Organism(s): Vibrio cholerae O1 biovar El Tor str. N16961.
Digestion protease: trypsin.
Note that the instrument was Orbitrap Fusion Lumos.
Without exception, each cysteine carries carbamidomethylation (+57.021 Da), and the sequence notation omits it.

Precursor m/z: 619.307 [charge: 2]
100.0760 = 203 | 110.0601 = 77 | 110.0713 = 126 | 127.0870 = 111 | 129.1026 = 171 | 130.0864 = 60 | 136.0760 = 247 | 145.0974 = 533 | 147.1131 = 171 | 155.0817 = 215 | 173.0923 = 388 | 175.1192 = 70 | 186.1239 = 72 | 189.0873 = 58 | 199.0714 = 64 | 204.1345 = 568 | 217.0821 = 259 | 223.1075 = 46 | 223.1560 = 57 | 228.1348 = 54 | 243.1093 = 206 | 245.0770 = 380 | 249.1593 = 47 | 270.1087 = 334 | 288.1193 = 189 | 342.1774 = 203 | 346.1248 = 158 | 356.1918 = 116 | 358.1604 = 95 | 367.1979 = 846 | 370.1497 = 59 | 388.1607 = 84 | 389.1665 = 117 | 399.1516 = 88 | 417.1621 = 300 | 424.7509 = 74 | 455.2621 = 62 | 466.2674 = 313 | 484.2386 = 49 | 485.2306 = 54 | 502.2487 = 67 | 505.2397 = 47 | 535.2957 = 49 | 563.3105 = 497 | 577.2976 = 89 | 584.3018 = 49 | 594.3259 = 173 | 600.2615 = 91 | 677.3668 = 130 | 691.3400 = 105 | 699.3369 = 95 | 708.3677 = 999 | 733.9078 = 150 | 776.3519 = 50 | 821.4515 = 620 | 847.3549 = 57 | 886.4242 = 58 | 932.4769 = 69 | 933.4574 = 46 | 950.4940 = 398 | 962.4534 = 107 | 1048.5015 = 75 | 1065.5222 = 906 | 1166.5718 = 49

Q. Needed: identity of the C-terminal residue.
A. Lysine (K).

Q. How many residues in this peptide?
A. Residue count: 11.

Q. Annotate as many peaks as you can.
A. 708.3677 = y6, 1065.5222 = y9, 367.1979 = y3, 821.4515 = y7, 204.1345 = y2, 145.0974 = a2, 950.4940 = y8, 173.0923 = b2, 245.0770 = int. DE, 270.1087 = b3-H2O, 466.2674 = y4, 417.1621 = b4, 217.0821 = int. TD, 136.0760 = Y immonium, 155.0817 = b2-H2O, 243.1093 = int. NQ, 342.1774 = int. NQV, 288.1193 = b3, 594.3259 = y5, 147.1131 = y1, 129.1026 = y1-H2O, 346.1248 = int. TDE, 389.1665 = a4, 356.1918 = int. INQ, 691.3400 = y6-NH3, 358.1604 = int. DEI, 577.2976 = y5-NH3, 399.1516 = b4-H2O, 1048.5015 = y9-NH3, 186.1239 = y2-H2O, 932.4769 = y8-H2O, 199.0714 = int. TD-H2O, 455.2621 = int. INQV, 130.0864 = y1-NH3, 189.0873 = int. TD-CO, 228.1348 = int. IN, 1166.5718 = y10, 505.2397 = int. NQVY

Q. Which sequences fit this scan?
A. ATDEINQVYGK 99%

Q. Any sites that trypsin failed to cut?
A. No, none.

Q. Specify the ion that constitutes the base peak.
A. The peak at m/z 708.3677 belongs to y6, i.e. the last 6 residues (NQVYGK), charge 1+.